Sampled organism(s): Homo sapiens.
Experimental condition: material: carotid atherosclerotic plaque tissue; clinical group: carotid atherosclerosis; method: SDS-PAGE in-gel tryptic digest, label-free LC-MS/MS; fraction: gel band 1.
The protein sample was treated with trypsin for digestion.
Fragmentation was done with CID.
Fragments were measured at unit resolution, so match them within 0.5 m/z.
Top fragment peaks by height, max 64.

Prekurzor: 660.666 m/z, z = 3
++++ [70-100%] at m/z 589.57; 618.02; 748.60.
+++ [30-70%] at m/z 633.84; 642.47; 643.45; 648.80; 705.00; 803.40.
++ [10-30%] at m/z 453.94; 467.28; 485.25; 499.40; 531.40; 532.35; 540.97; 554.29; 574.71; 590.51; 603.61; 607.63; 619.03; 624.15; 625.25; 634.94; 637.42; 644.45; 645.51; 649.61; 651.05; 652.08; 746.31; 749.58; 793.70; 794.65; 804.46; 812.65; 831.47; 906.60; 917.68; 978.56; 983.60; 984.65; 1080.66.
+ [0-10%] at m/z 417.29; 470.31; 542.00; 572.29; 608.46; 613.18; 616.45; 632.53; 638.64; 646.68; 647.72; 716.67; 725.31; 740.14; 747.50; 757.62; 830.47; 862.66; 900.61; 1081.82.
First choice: EQVQSC[Propionamide]GPPPELLNGNVK (prob. 90%)
Monoisotopic mass: 1978.9782 Da; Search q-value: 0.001; From protein: Complement factor H (CFH, P08603); Protein positions: 625-642; Order not shown by the fragments: E1-V3, P10-E11, G15-K18
Ion assignments: 618.02 y12²⁺, 748.60 y14²⁺, 589.57 y11²⁺, 705.00 y13²⁺, 803.40 b7, 644.45 y6, 540.97 y10²⁺, 812.65 y15²⁺, 531.40 y5, 746.31 b6, 485.25 b4, 983.60 y9, 554.29 b5-H2O, 1080.66 y10, 645.51 y6 isotope, 532.35 y5 isotope, 984.65 y9 isotope, 467.28 b4-H2O, 499.40 b9²⁺, 804.46 b7 isotope, 417.29 y4, 747.50 b6 isotope, 572.29 b5, 725.31 b13²⁺, 1081.82 y10 isotope, 757.62 y7